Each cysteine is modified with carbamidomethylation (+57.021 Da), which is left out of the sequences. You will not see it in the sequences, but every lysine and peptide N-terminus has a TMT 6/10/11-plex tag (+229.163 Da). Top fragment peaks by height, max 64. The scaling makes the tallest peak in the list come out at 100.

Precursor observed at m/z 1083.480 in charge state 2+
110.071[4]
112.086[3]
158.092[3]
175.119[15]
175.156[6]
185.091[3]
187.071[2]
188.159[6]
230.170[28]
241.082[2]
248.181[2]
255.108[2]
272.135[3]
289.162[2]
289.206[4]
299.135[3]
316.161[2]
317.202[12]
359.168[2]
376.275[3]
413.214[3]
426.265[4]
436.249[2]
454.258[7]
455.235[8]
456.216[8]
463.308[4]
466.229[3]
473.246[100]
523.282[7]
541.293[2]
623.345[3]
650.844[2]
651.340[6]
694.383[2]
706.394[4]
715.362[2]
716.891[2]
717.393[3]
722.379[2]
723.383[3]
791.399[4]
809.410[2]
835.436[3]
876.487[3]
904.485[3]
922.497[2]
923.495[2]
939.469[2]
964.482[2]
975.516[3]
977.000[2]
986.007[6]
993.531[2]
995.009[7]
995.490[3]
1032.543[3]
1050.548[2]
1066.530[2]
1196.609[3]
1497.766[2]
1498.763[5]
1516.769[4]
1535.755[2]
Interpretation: SHS(+79.97)QAS(+79.97)LAGPGPVDPSNR [confident, 98%]
Backbone bonds with an ion: 7 of 17; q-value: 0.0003; From protein: Cingulin (CGN, Q9P2M7); Location: 135-152; Species: Homo sapiens
Fragment matches: y4 473.246; tag ion 230.170; y1 175.119; b1 317.202; y4-H2O 455.235; y4-NH3 456.216; b3-H3PO4 523.282; b2 454.258; b4-H3PO4 651.340; a2 426.265; imm. H 110.071; a1 289.206; y2-NH3 272.135; y10 995.490; internal PS 185.091; internal PGPVD 466.229; internal PSN 299.135; y1-NH3 158.092; imm. R-NH3 112.086; b5-H3PO4 722.379; b2-H2O 436.249; y2 289.162; y11 1066.530; y3-NH3 359.168

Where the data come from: Sample origin: Homo sapiens. Digestion enzyme: trypsin. Analysis was carried out on Q Exactive.